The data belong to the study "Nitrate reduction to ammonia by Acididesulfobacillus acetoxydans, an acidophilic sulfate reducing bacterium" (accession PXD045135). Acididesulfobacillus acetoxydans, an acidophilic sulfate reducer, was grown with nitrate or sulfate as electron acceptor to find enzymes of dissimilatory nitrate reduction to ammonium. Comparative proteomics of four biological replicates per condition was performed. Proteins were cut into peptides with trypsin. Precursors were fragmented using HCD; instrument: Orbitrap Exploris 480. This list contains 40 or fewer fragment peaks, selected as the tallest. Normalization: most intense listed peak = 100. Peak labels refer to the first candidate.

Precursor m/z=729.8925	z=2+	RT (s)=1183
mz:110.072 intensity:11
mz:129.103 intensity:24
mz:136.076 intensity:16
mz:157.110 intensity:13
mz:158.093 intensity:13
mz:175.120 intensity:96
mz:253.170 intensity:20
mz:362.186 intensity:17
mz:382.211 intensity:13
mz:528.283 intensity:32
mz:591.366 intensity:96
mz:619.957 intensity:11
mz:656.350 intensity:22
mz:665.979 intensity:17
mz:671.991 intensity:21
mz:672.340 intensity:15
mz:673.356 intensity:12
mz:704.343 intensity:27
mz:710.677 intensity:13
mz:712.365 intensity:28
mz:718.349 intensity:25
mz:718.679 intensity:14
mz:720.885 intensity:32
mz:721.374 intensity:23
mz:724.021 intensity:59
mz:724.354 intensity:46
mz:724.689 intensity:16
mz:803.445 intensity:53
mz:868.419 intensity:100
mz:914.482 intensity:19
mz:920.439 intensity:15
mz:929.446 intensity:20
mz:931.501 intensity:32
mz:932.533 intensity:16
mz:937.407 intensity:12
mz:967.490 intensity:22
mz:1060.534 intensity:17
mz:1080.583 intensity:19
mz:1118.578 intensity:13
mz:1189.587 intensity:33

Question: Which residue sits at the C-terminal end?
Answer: Residue: arginine (R).

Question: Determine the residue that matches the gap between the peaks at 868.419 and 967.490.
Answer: For a gap of 99.071, the match is valine (V), with residue mass 99.068.

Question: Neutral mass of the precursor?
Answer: First m/z − 1.00728, then × 2: 1457.770 Da.

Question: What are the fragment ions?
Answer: y1 (175.12); y5 (591.37); y7 (803.45); y8 (931.50); y9 (1060.53); y10 (1189.59); y11++ (673.36); b4 (528.28); b5 (656.35); b7 (868.42); b8 (967.49); b9 (1080.58); y1-H2O (157.11); y1-NH3 (158.09); y3-NH3 (362.19); y8-NH3 (914.48); b2-NH3 (253.17); b3-NH3 (382.21); p-H2O++ (720.89); p-NH3++ (721.37)

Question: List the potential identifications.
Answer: IREEQPDVIGFR
Confidence: high